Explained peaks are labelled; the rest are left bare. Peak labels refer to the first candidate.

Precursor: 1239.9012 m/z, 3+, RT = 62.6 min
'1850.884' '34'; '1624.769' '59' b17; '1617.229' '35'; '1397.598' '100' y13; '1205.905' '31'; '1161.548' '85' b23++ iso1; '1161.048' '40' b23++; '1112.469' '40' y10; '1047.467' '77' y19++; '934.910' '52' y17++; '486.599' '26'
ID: VRTEPGIGPEGNMGTGAPQPNLM(+15.99)PSTPDSGM(+15.99)YSPSR
Confidence: 0.60

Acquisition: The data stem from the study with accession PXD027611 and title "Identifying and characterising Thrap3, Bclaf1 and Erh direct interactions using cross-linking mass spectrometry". The specimen is from Mus musculus. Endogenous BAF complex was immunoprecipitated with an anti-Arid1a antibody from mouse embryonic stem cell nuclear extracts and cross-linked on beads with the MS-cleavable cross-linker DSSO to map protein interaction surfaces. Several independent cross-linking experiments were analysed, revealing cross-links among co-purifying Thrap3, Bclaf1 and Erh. The sample: strain: mouse embryonic stem cells; material: nuclear extract; treatment: DSSO cross-linking; extract: anti-ARID1A immunoprecipitation, high-pH reversed-phase fractionated. The digest was prepared with trypsin. Instrument: Orbitrap Fusion Lumos (fragmentation by CID).